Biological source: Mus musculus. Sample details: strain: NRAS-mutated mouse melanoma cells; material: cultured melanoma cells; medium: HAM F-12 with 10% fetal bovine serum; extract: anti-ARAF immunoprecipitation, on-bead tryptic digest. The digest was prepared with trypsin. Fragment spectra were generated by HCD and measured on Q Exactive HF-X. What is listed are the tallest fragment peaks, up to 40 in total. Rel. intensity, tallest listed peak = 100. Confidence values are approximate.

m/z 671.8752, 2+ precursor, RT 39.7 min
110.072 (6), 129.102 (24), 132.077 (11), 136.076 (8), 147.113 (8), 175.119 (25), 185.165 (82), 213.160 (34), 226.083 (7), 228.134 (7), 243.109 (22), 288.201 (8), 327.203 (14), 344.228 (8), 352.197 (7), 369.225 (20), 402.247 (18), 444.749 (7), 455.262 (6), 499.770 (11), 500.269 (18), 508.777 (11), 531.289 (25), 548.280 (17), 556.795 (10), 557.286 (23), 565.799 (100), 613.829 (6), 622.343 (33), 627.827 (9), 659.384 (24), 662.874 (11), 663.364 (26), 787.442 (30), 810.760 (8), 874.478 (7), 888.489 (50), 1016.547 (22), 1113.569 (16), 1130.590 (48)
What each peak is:
175.119 y1
288.201 y2
402.247 y3
531.289 y4
659.384 y5
787.442 y6
888.489 y7
444.749 y7^2+
1016.547 y8
508.777 y8^2+
1130.590 y9
565.799 y9^2+
622.343 y10^2+
213.160 b2
327.203 b3
455.262 b4
499.770 y8-H2O^2+
500.269 y8-NH3^2+
1113.569 y9-NH3
556.795 y9-H2O^2+
557.286 y9-NH3^2+
613.829 y10-NH3^2+
185.165 a2
662.874 parent-H2O^2+
663.364 parent-NH3^2+
228.134 int. IN
243.109 int. NQ
Peptide: VINQTQKENLR
Probability: 0.99
Competing matches: nothing close
Mods: none | Precursor error: -0.5 ppm | Bond coverage: 10 of 10 | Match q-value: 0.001 | Source protein: Large ribosomal subunit protein uL29 (Rpl35, Q6ZWV7) | Location: 60-70 | Specificity: one end was not made by the enzyme